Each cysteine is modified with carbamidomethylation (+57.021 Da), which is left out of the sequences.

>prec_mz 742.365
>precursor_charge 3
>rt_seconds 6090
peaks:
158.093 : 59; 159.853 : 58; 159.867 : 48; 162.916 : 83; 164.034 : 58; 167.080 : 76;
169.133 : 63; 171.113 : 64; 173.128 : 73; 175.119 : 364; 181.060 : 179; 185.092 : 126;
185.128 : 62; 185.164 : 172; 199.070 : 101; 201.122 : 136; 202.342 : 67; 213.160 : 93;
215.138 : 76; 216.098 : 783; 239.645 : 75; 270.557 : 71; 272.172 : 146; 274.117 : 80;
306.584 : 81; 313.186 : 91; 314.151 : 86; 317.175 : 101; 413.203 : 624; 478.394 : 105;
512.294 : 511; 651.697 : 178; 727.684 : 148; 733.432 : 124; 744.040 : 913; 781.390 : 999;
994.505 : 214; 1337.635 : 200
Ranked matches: {"SQFPSLDIEVDGGVGPDSIHR": 0.90}
Explained intensity: 57% | Bonds covered: 6 of 20 | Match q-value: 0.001 | Measured neutral mass: 2224.073 Da
Peak assignments: y7 781.39 | b2 216.10 | int. PSLD 413.20 | y4 512.29 | y1 175.12 | y10 994.51 | y13 1337.64 | int. SL 201.12 | int. PS 185.09 | b2-17 199.07 | int. PS-18 167.08 | int. SL-28 173.13 | y1-17 158.09

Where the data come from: Sample details: organism: Carassius carassius. enzyme=trypsin. Which instrument? Q Exactive.